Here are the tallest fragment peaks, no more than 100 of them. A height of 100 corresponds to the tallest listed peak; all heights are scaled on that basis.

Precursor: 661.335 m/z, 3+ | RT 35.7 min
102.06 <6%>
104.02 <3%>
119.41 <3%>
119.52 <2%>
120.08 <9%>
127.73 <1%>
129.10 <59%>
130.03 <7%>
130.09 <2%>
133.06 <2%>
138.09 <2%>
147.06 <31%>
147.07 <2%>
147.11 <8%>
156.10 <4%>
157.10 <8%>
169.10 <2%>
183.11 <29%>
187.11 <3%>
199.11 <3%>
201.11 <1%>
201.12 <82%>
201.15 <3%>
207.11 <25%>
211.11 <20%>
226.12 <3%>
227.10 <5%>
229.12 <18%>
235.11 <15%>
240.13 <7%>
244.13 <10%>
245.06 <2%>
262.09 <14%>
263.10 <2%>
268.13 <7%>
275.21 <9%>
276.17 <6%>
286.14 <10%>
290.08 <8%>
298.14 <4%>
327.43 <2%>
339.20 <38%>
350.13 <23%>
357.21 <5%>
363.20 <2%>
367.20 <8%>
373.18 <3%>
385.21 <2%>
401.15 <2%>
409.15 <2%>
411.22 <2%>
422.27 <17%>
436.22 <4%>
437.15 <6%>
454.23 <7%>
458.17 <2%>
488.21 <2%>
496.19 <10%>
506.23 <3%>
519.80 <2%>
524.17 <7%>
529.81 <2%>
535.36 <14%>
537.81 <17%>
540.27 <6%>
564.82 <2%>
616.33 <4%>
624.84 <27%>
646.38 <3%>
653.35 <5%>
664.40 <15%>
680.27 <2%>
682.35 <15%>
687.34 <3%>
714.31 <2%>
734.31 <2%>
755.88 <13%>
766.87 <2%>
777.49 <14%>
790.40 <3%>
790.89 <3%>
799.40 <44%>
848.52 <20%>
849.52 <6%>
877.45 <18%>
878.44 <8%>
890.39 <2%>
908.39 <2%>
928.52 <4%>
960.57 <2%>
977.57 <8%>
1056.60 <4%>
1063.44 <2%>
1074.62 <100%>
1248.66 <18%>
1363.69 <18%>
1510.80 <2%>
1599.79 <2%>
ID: EVGVSFDC[Propionamide]PEALEIFKK
ID confidence: fairly confident
PTMs: propionamide on C8
Backbone bonds with an ion: 14 of 16
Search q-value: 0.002
Species: Eubacterium maltosivorans
Observed mass: 1980.983 Da
Stretches of unproven order: E1-V2, P9-E10
Ion assignments:
  1074.62 y9
  201.12 a2
  129.10 y1-H2O
  799.40 y13++
  624.84 y10++
  207.11 internal-SF-CO
  350.13 internal-SFD
  211.11 b2-H2O
  848.52 y7
  877.45 y15++
  1248.66 y10
  1363.69 y11
  229.12 b2
  422.27 y3
  537.81 y9++
  682.35 y11++
  664.40 y5
  235.11 internal-SF
  535.36 y4
  777.49 y6
  262.09 internal-DC[Propionamide]-CO
  755.88 y12++
  244.13 internal-GVS
  286.14 b3
  120.08 imm(F)
  275.21 y2
  147.11 y1
  290.08 internal-DC[Propionamide]
  157.10 internal-VG
  367.20 b4-H2O
  268.13 b3-H2O
  454.23 b5-H2O
  276.17 internal-FK
  437.15 internal-FDC[Propionamide]
  102.06 a1
  540.27 internal-PEALE
  357.21 a4
  653.35 internal-PEALEI
  227.10 internal-PE
  616.33 y10-NH3++
  298.14 internal-PEA
  1056.60 y9-H2O
  187.11 internal-VS
  790.40 y13-H2O++
  790.89 y13-NH3++
  226.12 internal-GVS-H2O
  646.38 y5-H2O
  199.11 internal-PE-CO
  385.21 b4
  411.22 internal-PEAL
  169.10 internal-VS-H2O
  263.10 internal-FD
  130.09 y1-NH3
  401.15 internal-C[Propionamide]PE

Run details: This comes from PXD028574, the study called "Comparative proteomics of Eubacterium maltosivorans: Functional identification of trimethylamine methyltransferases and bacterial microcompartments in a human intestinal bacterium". Sample: Eubacterium maltosivorans. Experimental condition: material: cells; medium: basal medium with 2.5 g/L peptone and 2.5 g/L yeast extract; treatment: betaine; dose: 20 mM; time: late exponential phase. Digested with trypsin. Precursors were fragmented using HCD; instrument: Orbitrap Exploris 480.